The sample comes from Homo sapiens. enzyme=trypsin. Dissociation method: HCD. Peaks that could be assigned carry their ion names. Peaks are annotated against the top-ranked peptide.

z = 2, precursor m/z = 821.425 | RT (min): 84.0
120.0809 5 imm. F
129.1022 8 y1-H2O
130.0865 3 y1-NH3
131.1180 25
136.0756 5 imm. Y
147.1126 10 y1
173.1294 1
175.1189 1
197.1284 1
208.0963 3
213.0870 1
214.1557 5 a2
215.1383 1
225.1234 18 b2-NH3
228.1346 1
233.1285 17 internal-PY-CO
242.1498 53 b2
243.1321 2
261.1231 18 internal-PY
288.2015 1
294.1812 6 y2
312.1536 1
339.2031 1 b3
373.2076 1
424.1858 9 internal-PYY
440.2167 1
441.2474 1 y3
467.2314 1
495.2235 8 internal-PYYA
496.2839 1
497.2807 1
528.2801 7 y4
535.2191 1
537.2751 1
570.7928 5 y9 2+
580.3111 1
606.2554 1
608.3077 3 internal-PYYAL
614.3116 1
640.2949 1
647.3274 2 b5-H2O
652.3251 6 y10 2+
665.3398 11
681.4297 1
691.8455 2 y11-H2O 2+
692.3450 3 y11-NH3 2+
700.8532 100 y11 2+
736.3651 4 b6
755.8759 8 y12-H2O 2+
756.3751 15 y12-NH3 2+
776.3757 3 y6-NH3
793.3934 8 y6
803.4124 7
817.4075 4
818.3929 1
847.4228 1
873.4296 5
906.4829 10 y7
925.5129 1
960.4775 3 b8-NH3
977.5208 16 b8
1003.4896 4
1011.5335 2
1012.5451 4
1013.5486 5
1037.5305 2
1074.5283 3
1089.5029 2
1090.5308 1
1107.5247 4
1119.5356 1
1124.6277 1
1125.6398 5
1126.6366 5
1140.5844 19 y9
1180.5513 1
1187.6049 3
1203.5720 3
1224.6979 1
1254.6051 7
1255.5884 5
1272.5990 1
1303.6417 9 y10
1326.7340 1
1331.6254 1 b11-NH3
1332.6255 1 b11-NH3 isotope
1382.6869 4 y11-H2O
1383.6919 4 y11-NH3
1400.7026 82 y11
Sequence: IQPYYALQHSFFK (99%)
Modified residues: none
Chemical formula: C81H112N18O19
Calculated monoisotopic mass: 1640.8351 Da
Explained intensity: 77%
Bonds covered: 10 of 12
Precursor neutral mass: 1640.835 Da
Order not fixed by the main ion series: I1-Q2, Y5-A6